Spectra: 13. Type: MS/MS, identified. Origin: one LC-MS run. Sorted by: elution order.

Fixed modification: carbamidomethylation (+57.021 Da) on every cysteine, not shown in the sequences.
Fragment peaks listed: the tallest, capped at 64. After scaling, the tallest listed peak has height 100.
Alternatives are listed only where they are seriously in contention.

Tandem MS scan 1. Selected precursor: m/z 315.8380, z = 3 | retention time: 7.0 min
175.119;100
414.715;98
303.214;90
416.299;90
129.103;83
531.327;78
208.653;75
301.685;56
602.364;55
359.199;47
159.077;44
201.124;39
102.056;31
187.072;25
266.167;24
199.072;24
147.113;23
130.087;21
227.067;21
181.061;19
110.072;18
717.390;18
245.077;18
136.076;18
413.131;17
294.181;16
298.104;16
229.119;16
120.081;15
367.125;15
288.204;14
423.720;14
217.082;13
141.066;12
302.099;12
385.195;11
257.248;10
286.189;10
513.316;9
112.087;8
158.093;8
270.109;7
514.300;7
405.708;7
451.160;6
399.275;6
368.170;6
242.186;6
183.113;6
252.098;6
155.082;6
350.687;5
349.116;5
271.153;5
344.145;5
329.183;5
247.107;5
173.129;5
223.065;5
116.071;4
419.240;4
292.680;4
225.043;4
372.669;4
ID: VEDADLKR (secure)
Precursor mass error: -0.6 ppm
Backbone bonds with an ion: 7 of 7
Order not shown by the fragments: none
Annotated peaks: {"Imm-E": 102.056, "Imm-R-NH3": 112.087, "y1-NH3": 158.093, "DA-CO internal": 159.077, "y1": 175.119, "DA internal": 187.072, "a2": 201.124, "y3²⁺": 208.653, "ED-CO internal": 217.082, "ED-H2O internal": 227.067, "b2": 229.119, "LK internal": 242.186, "ED internal": 245.077, "y4²⁺": 266.167, "y2-NH3": 286.189, "y5-H2O²⁺": 292.680, "y5²⁺": 301.685, "DAD internal": 302.099, "y2": 303.214, "b3": 344.145, "y6-NH3²⁺": 350.687, "y6²⁺": 359.199, "y3-NH3": 399.275, "y7-H2O²⁺": 414.715, "y3": 416.299, "y7²⁺": 423.720, "y4-H2O": 513.316, "y4-NH3": 514.300, "y4": 531.327, "y5": 602.364, "y6": 717.390}

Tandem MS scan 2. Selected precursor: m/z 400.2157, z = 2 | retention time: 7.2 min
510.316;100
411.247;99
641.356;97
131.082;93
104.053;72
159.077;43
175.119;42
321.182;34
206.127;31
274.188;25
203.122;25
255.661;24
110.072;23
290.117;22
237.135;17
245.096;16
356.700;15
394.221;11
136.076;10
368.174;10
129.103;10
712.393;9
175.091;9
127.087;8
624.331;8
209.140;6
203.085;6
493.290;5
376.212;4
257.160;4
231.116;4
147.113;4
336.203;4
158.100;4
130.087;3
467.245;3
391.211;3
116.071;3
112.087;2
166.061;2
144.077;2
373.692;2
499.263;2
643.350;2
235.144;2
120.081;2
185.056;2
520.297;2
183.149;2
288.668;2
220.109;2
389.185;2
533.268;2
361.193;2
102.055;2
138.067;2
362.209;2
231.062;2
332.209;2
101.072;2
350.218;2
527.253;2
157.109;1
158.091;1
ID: SAMVHVR (secure)
Precursor mass error: -0.2 ppm
Backbone bonds with an ion: 6 of 6
Order not shown by the fragments: none
Annotated peaks: {"Imm-M": 104.053, "Imm-H": 110.072, "Imm-R-NH3": 112.087, "a2": 131.082, "y1-H2O": 157.109, "y1-NH3": 158.091, "b2": 159.077, "AM-CO internal": 175.091, "y1": 175.119, "AM internal": 203.085, "MV-CO internal": 203.122, "VH-CO internal": 209.140, "MV internal": 231.116, "VH internal": 237.135, "y4²⁺": 255.661, "y2-NH3": 257.160, "y2": 274.188, "b3": 290.117, "y5²⁺": 321.182, "VHV internal": 336.203, "y6²⁺": 356.700, "a4": 361.193, "MVH internal": 368.174, "b4": 389.185, "parent-H2O²⁺": 391.211, "y3-NH3": 394.221, "y3": 411.247, "MVHV internal": 467.245, "y4-NH3": 493.290, "y4": 510.316, "y5-NH3": 624.331, "y5": 641.356, "y6": 712.393}

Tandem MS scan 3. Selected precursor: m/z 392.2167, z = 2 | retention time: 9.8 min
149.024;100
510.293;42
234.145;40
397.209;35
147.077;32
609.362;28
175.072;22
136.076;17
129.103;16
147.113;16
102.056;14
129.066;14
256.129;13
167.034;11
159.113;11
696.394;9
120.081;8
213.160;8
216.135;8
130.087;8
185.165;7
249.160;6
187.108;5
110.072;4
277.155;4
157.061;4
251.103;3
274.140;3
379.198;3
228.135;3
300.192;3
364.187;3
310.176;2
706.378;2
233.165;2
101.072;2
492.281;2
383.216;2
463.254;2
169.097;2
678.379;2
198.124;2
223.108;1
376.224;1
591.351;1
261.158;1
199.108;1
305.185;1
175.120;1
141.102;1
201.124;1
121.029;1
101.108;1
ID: SSVLYSK (secure)
Precursor mass error: +1.8 ppm
Backbone bonds with an ion: 6 of 6
Order not shown by the fragments: none
Annotated peaks: {"Imm-K": 101.108, "y1-H2O": 129.103, "y1-NH3": 130.087, "Imm-Y": 136.076, "a2": 147.077, "y1": 147.113, "b2-H2O": 157.061, "SV-CO internal": 159.113, "SV-H2O internal": 169.097, "b2": 175.072, "VL-CO internal": 185.165, "SV internal": 187.108, "VL internal": 213.160, "y2-H2O": 216.135, "YS-CO internal": 223.108, "y2": 234.145, "LY-CO internal": 249.160, "YS internal": 251.103, "b3-H2O": 256.129, "b3": 274.140, "LY internal": 277.155, "SVL internal": 300.192, "y5²⁺": 305.185, "LYS internal": 364.187, "VLY internal": 376.224, "y3-H2O": 379.198, "parent-H2O²⁺": 383.216, "y3": 397.209, "SVLY internal": 463.254, "y4-H2O": 492.281, "y4": 510.293, "y5-H2O": 591.351, "y5": 609.362, "y6-H2O": 678.379, "y6": 696.394}

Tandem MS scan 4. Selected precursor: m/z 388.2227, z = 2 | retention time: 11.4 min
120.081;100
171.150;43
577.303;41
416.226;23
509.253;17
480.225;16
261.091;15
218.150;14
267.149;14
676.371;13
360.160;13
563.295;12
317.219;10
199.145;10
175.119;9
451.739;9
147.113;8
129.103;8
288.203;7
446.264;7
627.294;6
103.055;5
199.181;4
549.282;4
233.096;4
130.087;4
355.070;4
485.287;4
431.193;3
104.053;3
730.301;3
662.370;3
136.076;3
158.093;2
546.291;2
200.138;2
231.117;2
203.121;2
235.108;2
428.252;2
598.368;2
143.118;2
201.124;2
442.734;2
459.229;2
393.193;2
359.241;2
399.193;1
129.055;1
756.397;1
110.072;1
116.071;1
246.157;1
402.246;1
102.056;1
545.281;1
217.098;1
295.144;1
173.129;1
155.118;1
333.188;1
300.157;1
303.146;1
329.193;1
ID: VVMEVAK (secure)
Precursor mass error: -0.1 ppm
Backbone bonds with an ion: 6 of 6
Order not shown by the fragments: none
Annotated peaks: {"Imm-E": 102.056, "Imm-M": 104.053, "y1-H2O": 129.103, "y1-NH3": 130.087, "y1": 147.113, "a2": 171.150, "b2": 199.145, "y2-H2O": 200.138, "y2-NH3": 201.124, "y2": 218.150, "EVA internal": 300.157, "y3": 317.219, "VME internal": 360.160, "y4-H2O": 428.252, "MEVA internal": 431.193, "y4": 446.264, "b4": 459.229, "y5": 577.303, "y6": 676.371}

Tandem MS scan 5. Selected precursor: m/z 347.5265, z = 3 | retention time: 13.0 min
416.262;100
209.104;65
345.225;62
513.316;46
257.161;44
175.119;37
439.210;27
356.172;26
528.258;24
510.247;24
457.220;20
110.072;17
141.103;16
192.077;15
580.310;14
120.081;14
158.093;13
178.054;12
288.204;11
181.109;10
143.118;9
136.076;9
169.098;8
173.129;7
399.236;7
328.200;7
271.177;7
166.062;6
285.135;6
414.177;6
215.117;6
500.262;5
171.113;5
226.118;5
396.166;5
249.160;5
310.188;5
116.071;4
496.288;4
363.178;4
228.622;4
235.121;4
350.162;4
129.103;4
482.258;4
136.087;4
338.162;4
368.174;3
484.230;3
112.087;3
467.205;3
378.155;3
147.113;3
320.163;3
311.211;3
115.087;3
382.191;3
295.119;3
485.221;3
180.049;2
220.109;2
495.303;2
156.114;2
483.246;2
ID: AHFTAPAGLR (secure)
Precursor mass error: +1.3 ppm
Backbone bonds with an ion: 8 of 9
Order not shown by the fragments: A1-H2
Annotated peaks: {"Imm-H": 110.072, "Imm-R-NH3": 112.087, "Imm-F": 120.081, "AP-CO internal": 141.103, "GL-CO internal": 143.118, "y1-NH3": 158.093, "AP internal": 169.098, "GL internal": 171.113, "y1": 175.119, "a2": 181.109, "b2": 209.104, "b4-H2O²⁺": 220.109, "PAG internal": 226.118, "y5²⁺": 257.161, "y2-NH3": 271.177, "HF internal": 285.135, "y2": 288.204, "FTA internal": 320.163, "y3-NH3": 328.200, "b3-H2O": 338.162, "y3": 345.225, "b3": 356.172, "y4-NH3": 399.236, "y4": 416.262, "b4-H2O": 439.210, "b4": 457.220, "y5-NH3": 496.288, "a5": 500.262, "b5-H2O": 510.247, "y5": 513.316, "b5": 528.258}

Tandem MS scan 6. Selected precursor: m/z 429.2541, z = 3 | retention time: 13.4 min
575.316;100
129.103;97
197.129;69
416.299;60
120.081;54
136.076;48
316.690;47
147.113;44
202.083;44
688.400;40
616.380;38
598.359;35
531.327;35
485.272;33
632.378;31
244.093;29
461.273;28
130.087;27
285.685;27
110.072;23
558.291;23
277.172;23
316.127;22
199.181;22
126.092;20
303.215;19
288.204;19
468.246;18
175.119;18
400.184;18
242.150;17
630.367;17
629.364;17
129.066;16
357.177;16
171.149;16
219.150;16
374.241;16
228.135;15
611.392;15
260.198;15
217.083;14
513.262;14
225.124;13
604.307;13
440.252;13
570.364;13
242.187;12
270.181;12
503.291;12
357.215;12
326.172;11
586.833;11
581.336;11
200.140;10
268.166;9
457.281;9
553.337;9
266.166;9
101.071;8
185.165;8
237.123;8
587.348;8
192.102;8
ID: IKDQILNSNIK (secure)
Precursor mass error: +0.2 ppm
Backbone bonds with an ion: 10 of 10
Order not shown by the fragments: none
Annotated peaks: {"Imm-Q": 101.071, "y1-H2O": 129.103, "y1-NH3": 130.087, "y1": 147.113, "b2": 242.187, "y2": 260.198, "NSN internal": 316.127, "DQI internal": 357.177, "b3": 357.215, "y3": 374.241, "a4": 457.281, "y4": 461.273, "b4-NH3": 468.246, "b4": 485.272, "y5-NH3": 558.291, "a5": 570.364, "y5": 575.316, "b5-NH3": 581.336, "y10²⁺": 586.833, "b5": 598.359, "y6": 688.400}

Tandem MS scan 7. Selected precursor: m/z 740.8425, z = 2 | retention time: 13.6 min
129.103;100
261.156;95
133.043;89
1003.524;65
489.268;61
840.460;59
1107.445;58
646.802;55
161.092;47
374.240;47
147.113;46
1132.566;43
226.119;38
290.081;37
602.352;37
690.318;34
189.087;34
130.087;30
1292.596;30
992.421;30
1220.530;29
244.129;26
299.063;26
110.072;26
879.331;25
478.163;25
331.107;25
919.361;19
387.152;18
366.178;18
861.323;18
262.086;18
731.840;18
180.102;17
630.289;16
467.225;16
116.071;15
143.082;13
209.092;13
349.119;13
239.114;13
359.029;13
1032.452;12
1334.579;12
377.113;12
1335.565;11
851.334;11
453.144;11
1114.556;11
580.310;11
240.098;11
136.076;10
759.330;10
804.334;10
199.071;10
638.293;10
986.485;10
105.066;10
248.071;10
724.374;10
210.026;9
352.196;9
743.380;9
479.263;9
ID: TSCEYTHIDINK (secure)
Precursor mass error: +2.7 ppm
Backbone bonds with an ion: 10 of 11
Order not shown by the fragments: T6-H7
Annotated peaks: {"Imm-H": 110.072, "y1-H2O": 129.103, "y1-NH3": 130.087, "Imm-C(cam)": 133.043, "Imm-Y": 136.076, "y1": 147.113, "a2": 161.092, "b2": 189.087, "TH internal": 239.114, "y2-NH3": 244.129, "SC internal": 248.071, "y2": 261.156, "CE-CO internal": 262.086, "CE internal": 290.081, "b3-H2O": 331.107, "b3": 349.119, "THI internal": 352.196, "HID internal": 366.178, "y3": 374.240, "SCE internal": 377.113, "CEY internal": 453.144, "THID internal": 467.225, "b4": 478.163, "HIDI internal": 479.263, "y4": 489.268, "y5": 602.352, "y10-NH3²⁺": 638.293, "y10²⁺": 646.802, "y11²⁺": 690.318, "parent-H2O²⁺": 731.840, "y7": 840.460, "a7": 851.334, "b7-H2O": 861.323, "b7": 879.331, "b8": 992.421, "y8": 1003.524, "b9": 1107.445, "y9-H2O": 1114.556, "y9": 1132.566, "b10": 1220.530, "y10": 1292.596, "b11": 1334.579}

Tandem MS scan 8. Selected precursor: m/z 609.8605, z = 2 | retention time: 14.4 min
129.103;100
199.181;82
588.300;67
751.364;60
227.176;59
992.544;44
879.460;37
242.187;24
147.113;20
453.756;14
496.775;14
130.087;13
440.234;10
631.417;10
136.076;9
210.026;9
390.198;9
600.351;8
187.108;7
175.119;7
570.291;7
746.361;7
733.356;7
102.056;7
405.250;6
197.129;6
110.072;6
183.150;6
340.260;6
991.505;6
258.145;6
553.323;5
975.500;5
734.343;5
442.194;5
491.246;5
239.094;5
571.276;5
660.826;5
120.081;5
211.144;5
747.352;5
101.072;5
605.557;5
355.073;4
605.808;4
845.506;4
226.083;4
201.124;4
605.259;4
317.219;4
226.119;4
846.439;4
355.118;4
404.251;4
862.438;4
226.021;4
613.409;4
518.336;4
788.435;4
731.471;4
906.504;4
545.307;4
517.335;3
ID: LIIKYPTNEK (secure)
Precursor mass error: +3.7 ppm
Backbone bonds with an ion: 8 of 9
Order not shown by the fragments: N8-E9
Annotated peaks: {"Imm-E": 102.056, "y1-H2O": 129.103, "y1-NH3": 130.087, "Imm-Y": 136.076, "y1": 147.113, "a2": 199.181, "b2": 227.176, "IK internal": 242.187, "y2-H2O": 258.145, "b3": 340.260, "y3": 390.198, "IKY internal": 405.250, "y7²⁺": 440.234, "PTNE internal": 442.194, "y4": 491.246, "y8²⁺": 496.775, "IIKY internal": 518.336, "y9²⁺": 553.323, "y5-H2O": 570.291, "y5-NH3": 571.276, "y5": 588.300, "b5-H2O": 613.409, "b5": 631.417, "y6-H2O": 733.356, "y6-NH3": 734.343, "y6": 751.364, "y7-NH3": 862.438, "y7": 879.460, "y8": 992.544}

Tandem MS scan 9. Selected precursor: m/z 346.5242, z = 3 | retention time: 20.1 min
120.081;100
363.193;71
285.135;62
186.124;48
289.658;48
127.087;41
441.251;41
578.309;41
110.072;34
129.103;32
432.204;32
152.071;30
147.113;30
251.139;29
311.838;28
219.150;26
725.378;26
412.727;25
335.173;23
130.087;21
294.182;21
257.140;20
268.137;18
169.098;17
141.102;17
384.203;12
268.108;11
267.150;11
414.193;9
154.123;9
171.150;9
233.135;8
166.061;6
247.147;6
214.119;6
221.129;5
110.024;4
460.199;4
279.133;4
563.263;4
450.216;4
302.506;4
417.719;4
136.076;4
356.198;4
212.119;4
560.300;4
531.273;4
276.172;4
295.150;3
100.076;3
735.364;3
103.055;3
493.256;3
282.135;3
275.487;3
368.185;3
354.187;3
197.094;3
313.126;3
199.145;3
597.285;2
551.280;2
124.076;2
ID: NVVFHFFK (secure)
Precursor mass error: +1.3 ppm
Backbone bonds with an ion: 6 of 7
Order not shown by the fragments: N1-V2
Annotated peaks: {"Imm-H": 110.072, "Imm-F": 120.081, "y1-H2O": 129.103, "y1-NH3": 130.087, "y1": 147.113, "VV-CO internal": 171.150, "a2": 186.124, "b2-NH3": 197.094, "VV internal": 199.145, "b2": 214.119, "VF-CO internal": 219.150, "y3²⁺": 221.129, "VF internal": 247.147, "FH-CO internal": 257.140, "y6³⁺": 275.487, "y2-H2O": 276.172, "FH internal": 285.135, "y4²⁺": 289.658, "y2": 294.182, "y5²⁺": 363.193, "VFH internal": 384.203, "y6²⁺": 412.727, "FHF internal": 432.204, "y3": 441.251, "VFHF internal": 531.273, "y4-H2O": 560.300, "y4": 578.309, "y5": 725.378}

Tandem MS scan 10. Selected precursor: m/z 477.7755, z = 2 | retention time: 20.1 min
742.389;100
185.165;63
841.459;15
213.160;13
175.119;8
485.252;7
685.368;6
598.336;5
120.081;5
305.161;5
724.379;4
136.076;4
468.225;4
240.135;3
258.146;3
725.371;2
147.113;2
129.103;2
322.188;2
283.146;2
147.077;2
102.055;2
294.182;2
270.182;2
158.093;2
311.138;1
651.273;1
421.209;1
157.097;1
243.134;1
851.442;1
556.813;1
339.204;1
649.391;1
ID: LVGSIYFR (secure)
Precursor mass error: +3.1 ppm
Backbone bonds with an ion: 7 of 7
Order not shown by the fragments: none
Annotated peaks: {"Imm-F": 120.081, "VG-CO internal": 129.103, "Imm-Y": 136.076, "VG internal": 157.097, "y1-NH3": 158.093, "y1": 175.119, "a2": 185.165, "b2": 213.160, "GSI-H2O internal": 240.135, "GSI internal": 258.146, "b3": 270.182, "YF-CO internal": 283.146, "y2-NH3": 305.161, "YF internal": 311.138, "y2": 322.188, "b4-H2O": 339.204, "GSIY internal": 421.209, "y3-NH3": 468.225, "y3": 485.252, "y4": 598.336, "y5": 685.368, "y6-H2O": 724.379, "y6": 742.389, "y7": 841.459}

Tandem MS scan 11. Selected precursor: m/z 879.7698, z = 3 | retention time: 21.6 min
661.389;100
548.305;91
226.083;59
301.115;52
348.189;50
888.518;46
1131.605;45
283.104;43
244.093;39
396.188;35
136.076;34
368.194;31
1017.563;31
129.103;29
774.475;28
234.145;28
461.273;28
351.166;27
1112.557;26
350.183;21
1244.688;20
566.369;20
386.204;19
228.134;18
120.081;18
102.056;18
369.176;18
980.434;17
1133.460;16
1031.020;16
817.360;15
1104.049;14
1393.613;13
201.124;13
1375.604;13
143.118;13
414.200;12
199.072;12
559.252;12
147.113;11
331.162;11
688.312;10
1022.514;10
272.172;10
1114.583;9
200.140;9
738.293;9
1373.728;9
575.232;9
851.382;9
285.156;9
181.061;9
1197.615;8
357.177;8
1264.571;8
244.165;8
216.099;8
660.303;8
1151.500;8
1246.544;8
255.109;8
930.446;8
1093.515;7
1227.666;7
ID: ENGLYTDDKDLELNENILSLNSK (secure)
Precursor mass error: +2.2 ppm
Backbone bonds with an ion: 16 of 22
Order not shown by the fragments: E1-N2, T6-L11
Annotated peaks: {"a1": 102.056, "y1-H2O": 129.103, "Imm-Y": 136.076, "y1": 147.113, "LN-CO internal": 200.140, "LS internal": 201.124, "a2": 216.099, "b2-H2O": 226.083, "LN internal": 228.134, "y2": 234.145, "b2": 244.093, "b3-H2O": 283.104, "NGL internal": 285.156, "b3": 301.115, "y3-NH3": 331.162, "y3": 348.189, "ELN internal": 357.177, "a4": 386.204, "b4-H2O": 396.188, "b4": 414.200, "y4": 461.273, "y5": 548.305, "b5-H2O": 559.252, "b6-H2O": 660.303, "y6": 661.389, "b12-H2O²⁺": 688.312, "y7": 774.475, "y8": 888.518, "y9": 1017.563, "y18-NH3²⁺": 1022.514, "y18²⁺": 1031.020, "y19-NH3²⁺": 1104.049, "y19²⁺": 1112.557, "y10-NH3": 1114.583, "y10": 1131.605, "y21²⁺": 1197.615, "y11-NH3": 1227.666, "y11": 1244.688, "b11": 1264.571, "y12": 1373.728, "b12-H2O": 1375.604, "b12": 1393.613}

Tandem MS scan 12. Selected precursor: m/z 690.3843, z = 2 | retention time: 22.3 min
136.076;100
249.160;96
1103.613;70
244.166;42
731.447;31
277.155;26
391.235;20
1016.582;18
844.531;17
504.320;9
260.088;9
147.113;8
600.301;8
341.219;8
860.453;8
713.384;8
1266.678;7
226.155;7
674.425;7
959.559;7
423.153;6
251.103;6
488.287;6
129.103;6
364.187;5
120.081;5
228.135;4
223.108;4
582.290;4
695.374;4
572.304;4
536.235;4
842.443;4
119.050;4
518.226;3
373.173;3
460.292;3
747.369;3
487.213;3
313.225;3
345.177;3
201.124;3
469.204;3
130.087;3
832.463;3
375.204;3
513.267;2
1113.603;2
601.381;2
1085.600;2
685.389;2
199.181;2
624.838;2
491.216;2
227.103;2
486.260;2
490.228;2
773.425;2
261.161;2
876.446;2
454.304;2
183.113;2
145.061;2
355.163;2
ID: LYSGDIGGILFPK (secure)
Precursor mass error: +3.2 ppm
Backbone bonds with an ion: 11 of 12
Order not shown by the fragments: G8-I9
Annotated peaks: {"Imm-F": 120.081, "y1-H2O": 129.103, "y1-NH3": 130.087, "Imm-Y": 136.076, "SG internal": 145.061, "y1": 147.113, "YS-CO internal": 223.108, "y2-H2O": 226.155, "IGG internal": 228.135, "y2": 244.166, "a2": 249.160, "YS internal": 251.103, "SGD internal": 260.088, "LF internal": 261.161, "b2": 277.155, "IGGI internal": 341.219, "b3": 364.187, "SGDI internal": 373.173, "y3": 391.235, "YSGD internal": 423.153, "y4": 504.320, "b5-H2O": 518.226, "b5": 536.235, "y12-H2O²⁺": 624.838, "y6": 674.425, "y7": 731.447, "y8": 844.531, "b9": 876.446, "y9": 959.559, "y10": 1016.582, "y11-H2O": 1085.600, "y11": 1103.613, "y12": 1266.678}

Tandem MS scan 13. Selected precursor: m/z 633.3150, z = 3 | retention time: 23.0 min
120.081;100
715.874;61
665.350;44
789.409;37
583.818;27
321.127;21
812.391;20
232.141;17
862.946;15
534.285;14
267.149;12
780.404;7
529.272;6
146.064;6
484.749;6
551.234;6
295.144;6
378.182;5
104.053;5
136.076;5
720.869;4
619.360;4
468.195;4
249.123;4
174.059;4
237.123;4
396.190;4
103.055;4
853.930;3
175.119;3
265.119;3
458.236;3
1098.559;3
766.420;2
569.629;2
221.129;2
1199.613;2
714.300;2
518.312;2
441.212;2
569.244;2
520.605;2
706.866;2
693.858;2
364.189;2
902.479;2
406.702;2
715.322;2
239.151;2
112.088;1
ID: (ac)-MFFTYVVRPGEAPEGR (secure)
Precursor mass error: +2.1 ppm
Backbone bonds with an ion: 12 of 15
Order not shown by the fragments: P9-E11, P13-E14
Annotated peaks: {"Imm-M": 104.053, "Imm-R-NH3": 112.088, "Imm-F": 120.081, "Imm-Y": 136.076, "a1": 146.064, "b1": 174.059, "y1": 175.119, "FT-CO internal": 221.129, "y2": 232.141, "TY-CO internal": 237.123, "FT internal": 249.123, "TY internal": 265.119, "FF-CO internal": 267.149, "FF internal": 295.144, "b2": 321.127, "TYV internal": 364.189, "FFT-H2O internal": 378.182, "FFT internal": 396.190, "y8²⁺": 406.702, "y4-NH3": 441.212, "y4": 458.236, "b3": 468.195, "y9²⁺": 484.749, "YVVR internal": 518.312, "y5": 529.272, "y10²⁺": 534.285, "b4-H2O": 551.234, "b4": 569.244, "y11²⁺": 583.818, "y12²⁺": 665.350, "y13-H2O²⁺": 706.866, "b5-H2O": 714.300, "y13²⁺": 715.874, "y14-H2O²⁺": 780.404, "y14²⁺": 789.409, "y8": 812.391, "y15-H2O²⁺": 853.930, "y15²⁺": 862.946}

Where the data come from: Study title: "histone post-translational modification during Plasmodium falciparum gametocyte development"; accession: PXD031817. Species: Plasmodium falciparum 3D7. Saponin-released gametocytes lysed in Triton buffer; histones acid-extracted (0.25 M HCl), TCA-precipitated, separated by SDS-PAGE, three gel slices digested with trypsin, chymotrypsin or elastase; NanoAcquity nanoLC coupled to Q Exactive Plus Orbitrap MS/MS. Sample conditions: strain: 3D7; material: gametocytes; extract: acid-extracted histones, in-gel digest. Protein cleavage by trypsin. Data were collected on Q Exactive Plus.